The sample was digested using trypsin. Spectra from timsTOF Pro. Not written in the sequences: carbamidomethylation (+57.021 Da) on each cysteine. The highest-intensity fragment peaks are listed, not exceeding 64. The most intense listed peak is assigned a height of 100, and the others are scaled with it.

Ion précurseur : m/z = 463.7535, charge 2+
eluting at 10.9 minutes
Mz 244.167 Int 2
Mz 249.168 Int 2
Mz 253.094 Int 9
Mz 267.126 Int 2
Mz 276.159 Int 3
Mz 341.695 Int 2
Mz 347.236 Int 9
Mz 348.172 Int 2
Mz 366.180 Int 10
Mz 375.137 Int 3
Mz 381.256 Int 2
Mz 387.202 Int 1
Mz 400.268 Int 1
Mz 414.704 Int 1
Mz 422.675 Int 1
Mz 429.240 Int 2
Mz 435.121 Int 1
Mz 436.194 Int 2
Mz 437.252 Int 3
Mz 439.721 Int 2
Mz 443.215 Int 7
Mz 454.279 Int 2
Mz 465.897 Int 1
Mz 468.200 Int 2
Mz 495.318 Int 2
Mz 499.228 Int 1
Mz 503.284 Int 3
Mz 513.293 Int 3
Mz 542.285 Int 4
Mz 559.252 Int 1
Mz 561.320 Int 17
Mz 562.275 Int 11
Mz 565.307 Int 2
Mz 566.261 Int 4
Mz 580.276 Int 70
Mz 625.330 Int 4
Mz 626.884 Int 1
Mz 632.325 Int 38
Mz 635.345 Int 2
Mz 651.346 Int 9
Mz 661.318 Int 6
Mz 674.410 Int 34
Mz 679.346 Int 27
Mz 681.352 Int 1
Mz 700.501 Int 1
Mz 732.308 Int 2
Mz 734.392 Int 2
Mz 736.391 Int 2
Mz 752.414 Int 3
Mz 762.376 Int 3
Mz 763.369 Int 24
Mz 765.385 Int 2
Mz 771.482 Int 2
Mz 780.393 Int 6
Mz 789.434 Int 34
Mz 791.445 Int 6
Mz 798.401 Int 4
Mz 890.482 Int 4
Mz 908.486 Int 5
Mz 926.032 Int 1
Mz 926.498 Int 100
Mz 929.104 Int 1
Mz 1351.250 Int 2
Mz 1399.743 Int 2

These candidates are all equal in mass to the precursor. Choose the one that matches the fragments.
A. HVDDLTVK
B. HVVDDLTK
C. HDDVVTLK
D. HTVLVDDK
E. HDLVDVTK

E, which is HDLVDVTK. Tally of matched b and y ions: 3 for A, 4 for B, 5 for C, 2 for D and 8 for E.

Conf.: almost certain
Labelled peaks: [(253.094, "b2"), (348.172, "b3-H2O"), (366.180, "b3"), (443.215, "DLVD internal"), (561.320, "y5"), (580.276, "b5"), (651.346, "a6"), (674.410, "y6"), (679.346, "b6"), (762.376, "b7-H2O"), (780.393, "b7"), (789.434, "y7"), (926.498, "precursor")]